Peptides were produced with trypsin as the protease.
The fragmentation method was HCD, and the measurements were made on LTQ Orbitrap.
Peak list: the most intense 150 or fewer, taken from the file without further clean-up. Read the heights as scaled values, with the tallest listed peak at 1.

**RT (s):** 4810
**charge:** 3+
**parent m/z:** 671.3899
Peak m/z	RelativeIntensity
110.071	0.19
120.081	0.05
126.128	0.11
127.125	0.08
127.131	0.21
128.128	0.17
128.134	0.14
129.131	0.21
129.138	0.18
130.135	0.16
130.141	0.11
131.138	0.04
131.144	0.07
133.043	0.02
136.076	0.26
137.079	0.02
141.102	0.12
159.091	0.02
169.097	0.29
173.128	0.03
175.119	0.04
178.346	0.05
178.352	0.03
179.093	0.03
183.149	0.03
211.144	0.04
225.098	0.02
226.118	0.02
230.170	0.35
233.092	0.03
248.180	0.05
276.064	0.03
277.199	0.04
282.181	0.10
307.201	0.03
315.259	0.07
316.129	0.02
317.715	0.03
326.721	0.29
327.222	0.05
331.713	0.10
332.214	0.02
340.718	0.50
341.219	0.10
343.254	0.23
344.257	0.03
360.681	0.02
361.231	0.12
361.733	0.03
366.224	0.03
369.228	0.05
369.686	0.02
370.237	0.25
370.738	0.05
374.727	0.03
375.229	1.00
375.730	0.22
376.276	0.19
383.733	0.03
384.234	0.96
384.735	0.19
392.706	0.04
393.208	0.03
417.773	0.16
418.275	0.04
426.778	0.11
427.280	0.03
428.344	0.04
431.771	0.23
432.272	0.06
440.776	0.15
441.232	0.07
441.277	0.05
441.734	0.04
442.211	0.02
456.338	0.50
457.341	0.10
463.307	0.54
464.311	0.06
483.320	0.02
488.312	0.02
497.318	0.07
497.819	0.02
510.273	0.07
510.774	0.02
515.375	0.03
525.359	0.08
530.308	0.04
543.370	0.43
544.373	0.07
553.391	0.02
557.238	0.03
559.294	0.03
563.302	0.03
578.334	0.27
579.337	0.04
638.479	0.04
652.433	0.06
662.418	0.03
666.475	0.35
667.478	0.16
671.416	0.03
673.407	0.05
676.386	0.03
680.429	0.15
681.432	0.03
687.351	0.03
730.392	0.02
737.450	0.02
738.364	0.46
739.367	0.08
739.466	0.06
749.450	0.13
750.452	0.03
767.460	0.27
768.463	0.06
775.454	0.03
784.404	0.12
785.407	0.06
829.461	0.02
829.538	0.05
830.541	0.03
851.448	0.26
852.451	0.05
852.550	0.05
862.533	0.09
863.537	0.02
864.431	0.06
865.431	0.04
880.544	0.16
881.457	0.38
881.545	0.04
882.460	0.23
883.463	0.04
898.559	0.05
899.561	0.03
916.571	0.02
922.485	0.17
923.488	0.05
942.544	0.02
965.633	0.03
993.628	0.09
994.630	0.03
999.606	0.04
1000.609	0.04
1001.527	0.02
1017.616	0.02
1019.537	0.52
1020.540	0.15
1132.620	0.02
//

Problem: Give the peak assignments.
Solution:
ion	m/z
b5-H2O++	375.229
b5++	384.234
y2	463.307
y7	1019.537
b4++	340.718
b2	456.338
y4	738.364
b3	543.370
tag ion	230.170
int. PA	169.097
y3	578.334
b5	767.460
y5	851.448
b1	343.254
b6-H2O++	431.771
b5-H2O++ iso1	375.730
reporter	127.131
reporter	129.131
b5++ iso1	384.735
y1	376.276
imm(H)	110.071
reporter	129.138
reporter	128.128
y6	922.485
reporter	130.135
b6	880.544
b6++	440.776
y7 iso1	1020.540
b4	680.429
reporter	128.134
b5-H2O	749.450
int. PA-CO	141.102
reporter	126.128
reporter	130.141
b2 iso1	457.341
b4-H2O++	331.713
b4++ iso1	341.219
int. LPA	282.181
b6-H2O	862.533
b7	993.628
b3-H2O	525.359
y4 iso1	739.367
reporter	127.125
reporter	131.144
a1	315.259
b7++	497.318
y7++	510.273
b3 iso1	544.373
y2 iso1	464.311
b5 iso1	768.463
a4	652.433
b6-H2O++ iso1	432.272
a5	739.466
y5 iso1	852.451
a6	852.550
b6++ iso1	441.277
y6 iso1	923.488
b6 iso1	881.545
a2	428.344
reporter	131.138
int. LP	211.144
y3 iso1	579.337
int. LP-CO	183.149
a7	965.633
b1 iso1	344.257
b4-H2O	662.418
b5-H2O iso1	750.452
b7 iso1	994.630
int. C[Carbamidomethyl]D	276.064
int. PALC[Carbamidomethyl]D	557.238
b4 iso1	681.432
a3	515.375
b6-H2O iso1	863.537
y8	1132.620
y4++	369.686
y7++ iso1	510.774
int. SH	225.098
y7-H2O	1001.527
b7-H2O++	488.312
b7++ iso1	497.819
b4-H2O++ iso1	332.214
int. PALC[Carbamidomethyl]	442.211
imm(C(cam))	133.043
y4-H2O++	360.681

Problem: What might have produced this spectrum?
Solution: [TMT6plex]-LLSHSLLPALC[Carbamidomethyl]DSK[TMT6plex] 0.99

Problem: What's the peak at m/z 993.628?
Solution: m/z 993.628 is b7: the first 7 residues (LLSHSLL), charge 1+.

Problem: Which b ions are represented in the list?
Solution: b1, b2, b3, b4, b5, b6 and b7.

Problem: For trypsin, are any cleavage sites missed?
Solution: Missed sites: 0.

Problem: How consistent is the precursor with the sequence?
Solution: Since the calculated m/z is 671.3920, the error works out to -3.1 ppm.